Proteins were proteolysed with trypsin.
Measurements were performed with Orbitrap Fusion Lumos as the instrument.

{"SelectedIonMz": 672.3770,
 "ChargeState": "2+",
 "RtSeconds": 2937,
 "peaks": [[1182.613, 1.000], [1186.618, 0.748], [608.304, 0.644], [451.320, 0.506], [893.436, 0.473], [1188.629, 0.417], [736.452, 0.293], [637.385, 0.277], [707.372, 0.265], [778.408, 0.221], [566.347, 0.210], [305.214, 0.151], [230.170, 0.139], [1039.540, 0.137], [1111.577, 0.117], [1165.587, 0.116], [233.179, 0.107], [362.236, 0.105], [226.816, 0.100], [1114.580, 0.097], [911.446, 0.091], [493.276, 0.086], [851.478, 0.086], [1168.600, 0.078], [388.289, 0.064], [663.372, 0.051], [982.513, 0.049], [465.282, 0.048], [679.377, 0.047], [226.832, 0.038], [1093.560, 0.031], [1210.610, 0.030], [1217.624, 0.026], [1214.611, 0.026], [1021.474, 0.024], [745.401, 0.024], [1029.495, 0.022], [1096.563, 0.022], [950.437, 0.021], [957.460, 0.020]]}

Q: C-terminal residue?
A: K, lysine.

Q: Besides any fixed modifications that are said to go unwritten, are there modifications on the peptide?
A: Yes, the peptide bears a TMTpro tag on the N-terminus and a TMTpro tag on K7.

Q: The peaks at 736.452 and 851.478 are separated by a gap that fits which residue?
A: Spacing 115.026 -> aspartate (D), residue mass 115.027.

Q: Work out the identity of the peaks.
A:
* 305.214 = tag ion
* 362.236 = b1
* 451.320 = y1
* 465.282 = a2
* 493.276 = b2
* 566.347 = y2
* 608.304 = b3
* 637.385 = y3
* 663.372 = p-H2O++
* 679.377 = a4
* 707.372 = b4
* 736.452 = y4
* 778.408 = b5
* 851.478 = y5
* 893.436 = b6
* 982.513 = y6

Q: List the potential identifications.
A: {"[TMTpro]-GMDVADK[TMTpro]": "secure"}